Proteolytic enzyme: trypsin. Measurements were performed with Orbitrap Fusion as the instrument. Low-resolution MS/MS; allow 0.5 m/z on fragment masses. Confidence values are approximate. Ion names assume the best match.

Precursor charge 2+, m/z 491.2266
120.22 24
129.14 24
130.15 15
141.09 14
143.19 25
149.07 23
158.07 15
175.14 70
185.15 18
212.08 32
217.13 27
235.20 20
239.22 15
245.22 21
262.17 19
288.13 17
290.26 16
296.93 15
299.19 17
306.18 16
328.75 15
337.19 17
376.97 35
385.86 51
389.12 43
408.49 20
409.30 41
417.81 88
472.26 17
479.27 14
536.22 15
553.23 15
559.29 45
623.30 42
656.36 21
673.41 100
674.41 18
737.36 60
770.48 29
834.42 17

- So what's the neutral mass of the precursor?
  Result 980.439 Da; calc: (m/z − 1.00728) × 2.

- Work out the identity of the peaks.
  175.14: y1+ +R, 290.26: y2+ +D, 389.12: y3+ +V, 536.22: y4+ +M[Oxidation], 623.30: y5+ +S, 737.36: y6+ +N, 834.42: y7+ +P, 417.81: y7++, 245.22: b2+ +FP, 158.07: y1-NH3+, 217.13: a2+

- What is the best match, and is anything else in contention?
  FPNSM[Oxidation]VDR
P(correct): 0.99
Alternative assignments: none in contention

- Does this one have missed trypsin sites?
  No site was missed.

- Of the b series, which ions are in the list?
  b2.